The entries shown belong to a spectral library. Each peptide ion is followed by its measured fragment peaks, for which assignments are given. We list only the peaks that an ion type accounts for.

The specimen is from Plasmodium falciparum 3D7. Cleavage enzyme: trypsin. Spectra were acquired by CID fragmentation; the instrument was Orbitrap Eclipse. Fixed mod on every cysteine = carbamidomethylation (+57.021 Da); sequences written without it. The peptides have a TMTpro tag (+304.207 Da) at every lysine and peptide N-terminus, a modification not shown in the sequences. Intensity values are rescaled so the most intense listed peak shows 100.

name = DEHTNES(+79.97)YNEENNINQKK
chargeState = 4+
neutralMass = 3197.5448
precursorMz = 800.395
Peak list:
394.20 (14) <b4²⁺>
420.24 (75) <b1>
442.31 (23) <y2²⁺>
451.22 (14) <b5²⁺>
451.32 (54) <y1>
506.34 (25) <y3²⁺>
506.74 (12) <b6-H2O²⁺>
515.74 (54) <b6²⁺>
549.28 (16) <b2>
550.25 (46) <b7-H3PO4²⁺>
563.37 (100) <y4²⁺>
619.91 (38) <y5²⁺>
631.78 (31) <b8-H3PO4²⁺>
676.93 (44) <y6²⁺>
686.34 (38) <b3>
688.80 (29) <b9-H3PO4²⁺>
733.95 (62) <y7²⁺>
737.79 (18) <b9²⁺>
753.33 (33) <b10-H3PO4²⁺>
789.46 (16) <y8-H2O²⁺>
789.96 (19) <y8-NH3²⁺>
817.85 (12) <b11-H3PO4²⁺>
818.35 (15) <b11-H3PO4²⁺ iso1>
853.99 (19) <y9-H2O²⁺>
862.99 (43) <y9²⁺>
874.87 (14) <b12-H3PO4²⁺>
911.50 (17) <y10-NH3²⁺>
920.01 (63) <y10²⁺>
923.86 (13) <b12²⁺>
927.11 (16) <y17³⁺>
931.89 (21) <b13-H3PO4²⁺>
988.43 (22) <b14-H3PO4²⁺>
993.03 (15) <y11-NH3²⁺>
1001.54 (38) <y11²⁺>
1036.05 (40) <y12-H3PO4²⁺>
1037.42 (23) <b14²⁺>
1085.04 (16) <y12²⁺>
1100.57 (18) <y13-H3PO4²⁺>
1157.60 (13) <y14-H3PO4²⁺>
Assignment confidence: 0.99

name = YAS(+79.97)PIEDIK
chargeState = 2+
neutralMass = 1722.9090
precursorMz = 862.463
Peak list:
305.22 (4) <intact tag>
440.28 (7) <a1>
451.32 (45) <y1>
468.28 (30) <b1>
539.32 (11) <b2>
564.40 (73) <y2>
608.34 (92) <b3-H3PO4>
679.43 (21) <y3>
790.47 (10) <y4-H2O>
818.47 (4) <b5-H3PO4>
916.46 (6) <b5>
947.52 (10) <b6-H3PO4>
1000.60 (6) <y6-H2O>
1018.61 (100) <y6>
1045.50 (11) <b6>
1062.54 (53) <b7-H3PO4>
1087.63 (11) <y7-H3PO4>
1158.67 (24) <y8-H3PO4>
1160.52 (26) <b7>
1167.60 (6) <y7-H2O>
1175.63 (18) <b8-H3PO4>
1256.65 (7) <y8>
1273.61 (12) <b8>
Assignment confidence: 0.99